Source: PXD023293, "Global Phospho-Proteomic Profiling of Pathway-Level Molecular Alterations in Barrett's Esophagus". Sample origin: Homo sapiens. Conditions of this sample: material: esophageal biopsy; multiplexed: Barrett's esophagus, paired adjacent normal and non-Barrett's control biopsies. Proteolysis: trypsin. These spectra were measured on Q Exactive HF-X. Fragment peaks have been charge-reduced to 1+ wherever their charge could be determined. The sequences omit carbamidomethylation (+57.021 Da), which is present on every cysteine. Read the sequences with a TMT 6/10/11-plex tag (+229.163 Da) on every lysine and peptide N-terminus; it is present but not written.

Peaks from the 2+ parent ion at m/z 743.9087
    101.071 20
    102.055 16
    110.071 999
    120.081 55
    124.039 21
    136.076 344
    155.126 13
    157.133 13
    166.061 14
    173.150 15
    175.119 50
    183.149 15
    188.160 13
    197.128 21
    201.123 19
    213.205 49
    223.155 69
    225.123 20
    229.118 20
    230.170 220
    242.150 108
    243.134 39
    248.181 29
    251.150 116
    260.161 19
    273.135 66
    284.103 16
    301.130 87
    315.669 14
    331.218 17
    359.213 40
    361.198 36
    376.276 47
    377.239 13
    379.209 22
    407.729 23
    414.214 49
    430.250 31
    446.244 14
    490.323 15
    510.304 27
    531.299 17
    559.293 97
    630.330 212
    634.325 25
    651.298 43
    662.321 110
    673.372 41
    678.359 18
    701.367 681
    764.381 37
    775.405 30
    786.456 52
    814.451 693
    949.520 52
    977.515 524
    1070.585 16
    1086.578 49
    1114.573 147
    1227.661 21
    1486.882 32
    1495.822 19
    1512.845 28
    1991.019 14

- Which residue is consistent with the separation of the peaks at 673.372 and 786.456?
  The gap amounts to 113.084; the matching residue is leucine or isoleucine (L/I) at residue mass 113.084.

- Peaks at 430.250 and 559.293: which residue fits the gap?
  Observed 129.043, residue mass 129.043, matched to glutamate (E).

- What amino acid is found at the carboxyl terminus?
  Residue: leucine or isoleucine (L/I).

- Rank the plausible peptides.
  EAEAAIYHLQL, probability 99%

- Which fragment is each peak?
  101.071 -> imm. Q; 102.055 -> imm. E; 110.071 -> imm. H; 136.076 -> imm. Y; 223.155 -> internal HL-CO; 230.170 -> cleaved tag; 242.150 -> y(2)-H2O; 243.134 -> y(2)-NH3; 251.150 -> internal HL; 260.161 -> y(2); 273.135 -> internal YH-CO; 301.130 -> internal YH; 331.218 -> a(1); 359.213 -> b(1); 379.209 -> internal HLQ; 414.214 -> internal IYH; 430.250 -> b(2); 510.304 -> y(4); 531.299 -> a(3); 559.293 -> b(3); 630.330 -> b(4); 673.372 -> y(5); 678.359 -> b(10)(2+); 701.367 -> b(5); 786.456 -> y(6); 814.451 -> b(6); 949.520 -> a(7); 977.515 -> b(7); 1086.578 -> a(8); 1114.573 -> b(8); 1227.661 -> b(9)

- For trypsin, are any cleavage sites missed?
  Missed cleavages: none.

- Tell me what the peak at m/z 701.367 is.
  You are looking at b(5) at m/z 701.367, which corresponds to the first 5 residues (EAEAA), charge 1+.